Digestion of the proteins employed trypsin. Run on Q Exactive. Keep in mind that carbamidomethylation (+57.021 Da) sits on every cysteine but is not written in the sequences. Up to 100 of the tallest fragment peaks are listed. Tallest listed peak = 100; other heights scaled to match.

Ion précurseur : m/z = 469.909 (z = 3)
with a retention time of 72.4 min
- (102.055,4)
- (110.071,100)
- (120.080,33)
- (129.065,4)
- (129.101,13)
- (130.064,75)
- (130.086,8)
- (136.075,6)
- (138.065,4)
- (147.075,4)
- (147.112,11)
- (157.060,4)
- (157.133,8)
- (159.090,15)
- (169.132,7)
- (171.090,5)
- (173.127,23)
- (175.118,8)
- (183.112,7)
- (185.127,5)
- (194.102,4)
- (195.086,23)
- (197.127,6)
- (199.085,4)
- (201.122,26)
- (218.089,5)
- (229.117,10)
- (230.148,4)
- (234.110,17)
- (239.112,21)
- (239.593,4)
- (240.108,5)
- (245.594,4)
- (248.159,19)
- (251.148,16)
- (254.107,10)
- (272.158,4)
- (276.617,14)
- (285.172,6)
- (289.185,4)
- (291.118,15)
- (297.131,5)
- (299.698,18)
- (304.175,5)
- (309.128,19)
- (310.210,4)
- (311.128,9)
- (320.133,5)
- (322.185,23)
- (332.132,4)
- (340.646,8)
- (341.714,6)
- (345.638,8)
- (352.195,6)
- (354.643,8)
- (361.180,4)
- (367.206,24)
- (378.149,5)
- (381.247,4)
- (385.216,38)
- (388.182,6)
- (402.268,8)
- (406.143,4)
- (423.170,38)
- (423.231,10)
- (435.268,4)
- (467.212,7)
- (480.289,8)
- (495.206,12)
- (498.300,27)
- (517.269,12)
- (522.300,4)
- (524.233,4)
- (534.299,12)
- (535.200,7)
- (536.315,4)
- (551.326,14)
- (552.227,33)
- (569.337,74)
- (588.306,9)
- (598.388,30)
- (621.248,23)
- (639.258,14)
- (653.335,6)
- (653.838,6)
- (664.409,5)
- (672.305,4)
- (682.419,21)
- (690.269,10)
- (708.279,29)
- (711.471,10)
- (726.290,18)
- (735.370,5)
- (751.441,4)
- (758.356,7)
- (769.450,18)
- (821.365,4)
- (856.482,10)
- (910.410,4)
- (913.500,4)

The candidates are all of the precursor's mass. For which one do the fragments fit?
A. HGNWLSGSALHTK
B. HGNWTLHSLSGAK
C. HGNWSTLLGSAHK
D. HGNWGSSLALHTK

Option D. In terms of matched b and y ions, the counts are 11 for A, 6 for B, 5 for C and 20 for D.

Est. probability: 0.99
Annotated peaks:
- 110.07: immonium H
- 129.10: y1-H2O
- 130.09: y1-NH3
- 147.11: y1
- 157.13: internal LA-CO
- 159.09: immonium W
- 173.13: internal SL-CO
- 183.11: internal SL-H2O
- 185.13: internal LA
- 195.09: b2
- 201.12: internal SL
- 230.15: y2-H2O
- 239.11: internal HT
- 239.59: b4-NH3²⁺
- 248.16: y2
- 251.15: internal LH
- 272.16: internal SLA
- 276.62: b5²⁺
- 285.17: y5²⁺
- 291.12: b3-H2O
- 309.13: b3
- 311.13: b6-H2O²⁺
- 320.13: b6²⁺
- 322.19: internal ALH
- 341.71: y6²⁺
- 352.20: internal LHT
- 354.64: b7-H2O²⁺
- 367.21: y3-H2O
- 385.22: y3
- 423.23: internal ALHT
- 435.27: internal LALH
- 467.21: a4
- 480.29: y4-H2O
- 495.21: b4
- 498.30: y4
- 524.23: a5
- 535.20: b5-NH3
- 551.33: y5-H2O
- 552.23: b5
- 569.34: y5
- 621.25: b6-H2O
- 639.26: b6
- 664.41: y6-H2O
- 682.42: y6
- 708.28: b7-H2O
- 726.29: b7
- 751.44: y7-H2O
- 769.45: y7
- 821.37: b8-H2O
- 856.48: y8
- 910.41: b9
- 913.50: y9